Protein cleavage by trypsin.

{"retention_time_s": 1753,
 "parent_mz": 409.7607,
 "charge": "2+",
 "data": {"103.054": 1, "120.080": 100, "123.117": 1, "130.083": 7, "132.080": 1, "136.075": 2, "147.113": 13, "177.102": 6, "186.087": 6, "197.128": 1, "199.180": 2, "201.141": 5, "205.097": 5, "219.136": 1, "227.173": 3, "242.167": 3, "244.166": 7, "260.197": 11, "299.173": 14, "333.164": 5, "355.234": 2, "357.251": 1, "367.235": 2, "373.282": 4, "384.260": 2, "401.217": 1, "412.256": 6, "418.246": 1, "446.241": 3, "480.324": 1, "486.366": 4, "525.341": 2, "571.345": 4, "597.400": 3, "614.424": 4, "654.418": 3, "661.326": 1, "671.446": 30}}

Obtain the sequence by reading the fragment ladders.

Taking the precursor at m/z 409.7607 with its charge of 2+, we get a neutral mass of 817.507 Da.

From a start of water plus a proton (19.018), the y ions read from the C-terminal end:
y1 147.113: +128.095 = K
y2 260.197: +113.084 = L/I
y3 373.282: +113.085 = L/I
y4 486.366: +113.084 = L/I
y5 614.424: +128.058 = Q
y6 671.446: +57.022 = G
Gap between the last y ion and the whole peptide (MH+): 147.07 = F

b ions: N-terminus first, starting mass one proton (1.007):
b2 205.097: +204.090 = a gap that may be F + G (this step gives no order)
b4 446.241: +241.144 = a gap that may be L/I + Q (this step gives no order)
Delta (MH+ - H2O - last b): 354.26 = a stretch of undetermined residues

The match is the peptide FGQLILK. Its calculated mass is 817.506 Da. Telling L from I takes more than these masses.

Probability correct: 0.99
Fragment annotation: y1 = 147.113 | y2 = 260.197 | y3 = 373.282 | y4 = 486.366 | y5 = 614.424 | y6 = 671.446 | b2 = 205.097 | b4 = 446.241 | y5-NH3 = 597.400 | y6-NH3 = 654.418 | a2 = 177.102 | a4 = 418.246 | int GQ = 186.087 | int GQL = 299.173 | int QLI = 355.234 | int GQLI = 412.256 | imm. F = 120.080